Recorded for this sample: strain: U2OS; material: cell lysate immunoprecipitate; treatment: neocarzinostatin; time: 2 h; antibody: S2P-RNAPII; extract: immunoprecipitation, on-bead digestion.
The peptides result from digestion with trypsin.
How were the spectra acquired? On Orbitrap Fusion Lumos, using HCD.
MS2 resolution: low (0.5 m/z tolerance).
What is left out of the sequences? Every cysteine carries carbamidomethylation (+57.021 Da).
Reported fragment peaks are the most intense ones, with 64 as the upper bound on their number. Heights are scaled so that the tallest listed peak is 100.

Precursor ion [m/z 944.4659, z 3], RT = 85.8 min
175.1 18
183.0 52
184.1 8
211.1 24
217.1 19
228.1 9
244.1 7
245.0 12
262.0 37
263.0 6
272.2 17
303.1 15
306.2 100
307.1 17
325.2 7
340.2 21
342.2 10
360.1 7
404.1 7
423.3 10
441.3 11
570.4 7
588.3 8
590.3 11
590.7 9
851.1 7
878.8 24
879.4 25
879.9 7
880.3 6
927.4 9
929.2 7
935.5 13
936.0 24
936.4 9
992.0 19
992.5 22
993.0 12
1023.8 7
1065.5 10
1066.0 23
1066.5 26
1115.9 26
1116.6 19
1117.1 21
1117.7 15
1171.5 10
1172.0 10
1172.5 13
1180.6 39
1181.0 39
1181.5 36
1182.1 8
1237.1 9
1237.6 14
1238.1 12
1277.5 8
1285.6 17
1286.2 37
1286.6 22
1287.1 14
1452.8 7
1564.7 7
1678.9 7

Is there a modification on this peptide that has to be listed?
Nope.

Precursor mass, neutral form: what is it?
2830.376 Da, i.e. (m/z − 1.00728) × 3.

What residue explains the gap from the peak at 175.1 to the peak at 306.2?
Gap 131.1: methionine (M), residue mass 131.0.

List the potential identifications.
FNPIETFLLGSCASDRNIVLYDMR
Match confidence: high, 99%

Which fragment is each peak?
[(175.1, "y(1)"), (211.1, "y(3) 2+"), (244.1, "b(2)-H2O"), (245.0, "b(2)-NH3"), (262.0, "b(2)"), (306.2, "y(2)"), (342.2, "b(3)-NH3"), (404.1, "y(3)-NH3"), (590.3, "y(9) 2+"), (879.4, "y(15) 2+"), (935.5, "y(16) 2+"), (992.5, "y(17) 2+"), (1066.0, "y(18) 2+"), (1171.5, "y(20)-H2O 2+"), (1180.6, "y(20) 2+"), (1237.6, "y(21) 2+"), (1285.6, "y(22) 2+"), (1452.8, "y(12)")]

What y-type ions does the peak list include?
y1, y2, y3, y9, y12, y15, y16, y17, y18, y20, y21 and y22.

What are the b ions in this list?
b2.